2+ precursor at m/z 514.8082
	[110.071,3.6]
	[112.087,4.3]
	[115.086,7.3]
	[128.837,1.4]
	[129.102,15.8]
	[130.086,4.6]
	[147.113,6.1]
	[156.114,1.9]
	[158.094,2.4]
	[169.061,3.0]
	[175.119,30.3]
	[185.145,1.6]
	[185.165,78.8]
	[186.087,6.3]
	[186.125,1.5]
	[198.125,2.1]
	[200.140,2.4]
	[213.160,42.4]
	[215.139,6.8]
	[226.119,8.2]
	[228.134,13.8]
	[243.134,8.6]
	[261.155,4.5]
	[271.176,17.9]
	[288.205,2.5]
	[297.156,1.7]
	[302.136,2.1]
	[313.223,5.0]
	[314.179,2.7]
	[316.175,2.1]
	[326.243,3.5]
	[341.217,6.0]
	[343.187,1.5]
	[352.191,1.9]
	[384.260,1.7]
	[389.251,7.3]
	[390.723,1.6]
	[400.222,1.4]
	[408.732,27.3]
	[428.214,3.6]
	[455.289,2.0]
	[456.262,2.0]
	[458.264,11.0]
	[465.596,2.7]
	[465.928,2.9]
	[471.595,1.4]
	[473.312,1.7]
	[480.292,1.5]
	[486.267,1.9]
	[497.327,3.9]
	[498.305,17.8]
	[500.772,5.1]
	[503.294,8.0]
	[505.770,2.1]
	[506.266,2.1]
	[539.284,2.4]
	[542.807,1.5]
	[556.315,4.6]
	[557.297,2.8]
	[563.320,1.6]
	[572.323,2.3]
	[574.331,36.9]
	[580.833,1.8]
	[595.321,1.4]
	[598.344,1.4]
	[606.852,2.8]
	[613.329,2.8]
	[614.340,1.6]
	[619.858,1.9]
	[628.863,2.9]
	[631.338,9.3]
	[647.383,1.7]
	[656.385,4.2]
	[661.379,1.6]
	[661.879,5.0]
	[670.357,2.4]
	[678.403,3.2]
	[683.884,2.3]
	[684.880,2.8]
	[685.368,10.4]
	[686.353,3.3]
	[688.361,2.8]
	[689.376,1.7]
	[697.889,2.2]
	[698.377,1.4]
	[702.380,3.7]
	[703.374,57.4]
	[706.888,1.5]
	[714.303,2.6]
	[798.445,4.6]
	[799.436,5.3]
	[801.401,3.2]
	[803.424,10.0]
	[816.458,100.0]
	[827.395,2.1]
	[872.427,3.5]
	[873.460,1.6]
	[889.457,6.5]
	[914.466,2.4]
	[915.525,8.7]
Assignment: LVIEANKGGK
Conf.: 0.99
Modified residues: none; Chemical formula: C45H81N13O14; Monoisotopic mass: 1027.6026 Da; Precursor mass error: -0.7 ppm; Intensity explained: 63%; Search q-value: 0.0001; Source protein: PDZ domain-containing protein (Amuc_2107, B2UPN8); Protein positions: 1362-1371; Protein's organism: Akkermansia muciniphila; Observed mass: 1027.602 Da; Residues the ladder does not order: none
Marked peaks: y1-H2O+ 129.102, y1-NH3+ 130.086, y1+ 147.113, int AN-CO 158.094, a2+ 185.165, int AN 186.087, y2-H2O+ 186.125, b2+ 213.160, int IE-CO 215.139, int IE 243.134, y3+ 261.155, b3+ 326.243, y7-H2O++ 343.187, y7++ 352.191, y4+ 389.251, y8-NH3++ 400.222, y8++ 408.732, int IEAN 428.214, b4+ 455.289, y9++ 458.264, y5-NH3+ 486.267, y5+ 503.294, y6+ 574.331, y7-H2O+ 685.368, y7-NH3+ 686.353, y7+ 703.374, y8-H2O+ 798.445, y8-NH3+ 799.436, y8+ 816.458, y9+ 915.525

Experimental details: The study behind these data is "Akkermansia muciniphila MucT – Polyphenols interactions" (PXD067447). The sample was prepared from Akkermansia muciniphila ATCC BAA-835. Conditions of this sample: strain: MucT (ATCC BAA-835); material: cells; medium: basal medium; treatment: vehicle control; time: 12 h. For digestion, trypsin was used. Setup: Orbitrap Exploris 480, HCD.